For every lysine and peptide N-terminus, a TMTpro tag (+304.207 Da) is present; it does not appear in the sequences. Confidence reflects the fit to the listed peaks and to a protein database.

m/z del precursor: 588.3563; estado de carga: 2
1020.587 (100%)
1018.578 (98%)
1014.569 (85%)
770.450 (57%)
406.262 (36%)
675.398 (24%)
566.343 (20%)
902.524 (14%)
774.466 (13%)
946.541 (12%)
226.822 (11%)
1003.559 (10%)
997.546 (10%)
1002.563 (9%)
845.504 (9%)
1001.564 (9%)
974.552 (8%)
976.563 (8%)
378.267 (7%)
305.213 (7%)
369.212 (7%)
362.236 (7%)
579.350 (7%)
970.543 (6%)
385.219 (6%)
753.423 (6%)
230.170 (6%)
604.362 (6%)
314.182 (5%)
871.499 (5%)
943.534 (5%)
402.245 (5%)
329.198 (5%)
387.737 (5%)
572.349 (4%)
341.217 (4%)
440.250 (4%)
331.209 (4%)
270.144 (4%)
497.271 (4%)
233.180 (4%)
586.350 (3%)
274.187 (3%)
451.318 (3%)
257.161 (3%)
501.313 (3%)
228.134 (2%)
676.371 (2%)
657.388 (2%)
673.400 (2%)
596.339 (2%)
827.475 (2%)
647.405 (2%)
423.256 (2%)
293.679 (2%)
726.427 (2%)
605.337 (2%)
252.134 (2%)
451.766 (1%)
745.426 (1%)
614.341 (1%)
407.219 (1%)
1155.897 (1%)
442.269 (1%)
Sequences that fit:
1) TPTAVAGVR, probability 99%
Precursor error: -1.2 ppm; Bonds covered: 7 of 8; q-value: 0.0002; Organism: Bdellovibrio bacteriovorus; Neutral mass: 1174.698 Da; Order not shown by the fragments: V8-R9
Fragment assignments:
1020.587 (100%) [?]
1018.578 (98%) [?]
1014.569 (85%) [?]
770.450 (57%) [y8]
406.262 (36%) [b1]
675.398 (24%) [b4]
566.343 (20%) [?]
902.524 (14%) [b7]
774.466 (13%) [b5]
946.541 (12%) [?]
226.822 (11%) [?]
1003.559 (10%) [?]
997.546 (10%) [?]
1002.563 (9%) [?]
845.504 (9%) [b6]
1001.564 (9%) [?]
974.552 (8%) [?]
976.563 (8%) [?]
378.267 (7%) [a1]
305.213 (7%) [cleaved tag]
369.212 (7%) [int. PTAV]
362.236 (7%) [?]
579.350 (7%) [precursor-H2O++]
970.543 (6%) [?]
385.219 (6%) [y4-NH3]
753.423 (6%) [y8-NH3]
230.170 (6%) [?]
604.362 (6%) [b3]
314.182 (5%) [y3-NH3]
871.499 (5%) [?]
943.534 (5%) [?]
402.245 (5%) [y4]
329.198 (5%) [?]
387.737 (5%) [?]
572.349 (4%) [y6]
341.217 (4%) [?]
440.250 (4%) [int. PTAVA]
331.209 (4%) [y3]
270.144 (4%) [int. PTA]
497.271 (4%) [int. PTAVAG]
233.180 (4%) [?]
586.350 (3%) [b3-H2O]
274.187 (3%) [y2]
451.318 (3%) [?]
257.161 (3%) [y2-NH3]
501.313 (3%) [y5]
228.134 (2%) [int. VAG]
676.371 (2%) [?]
657.388 (2%) [b4-H2O]
673.400 (2%) [y7]
596.339 (2%) [?]
827.475 (2%) [?]
647.405 (2%) [a4]
423.256 (2%) [?]
293.679 (2%) [?]
726.427 (2%) [?]
605.337 (2%) [?]
252.134 (2%) [int. PTA-H2O]
451.766 (1%) [?]
745.426 (1%) [?]
614.341 (1%) [?]
407.219 (1%) [?]
1155.897 (1%) [?]
442.269 (1%) [?]

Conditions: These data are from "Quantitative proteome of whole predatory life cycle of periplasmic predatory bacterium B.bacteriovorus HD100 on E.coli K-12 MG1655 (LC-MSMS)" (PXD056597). In terms of species, the sample is from Bdellovibrio bacteriovorus HD100. Cleavage enzyme: trypsin. Instrument for these spectra: Orbitrap Fusion Lumos.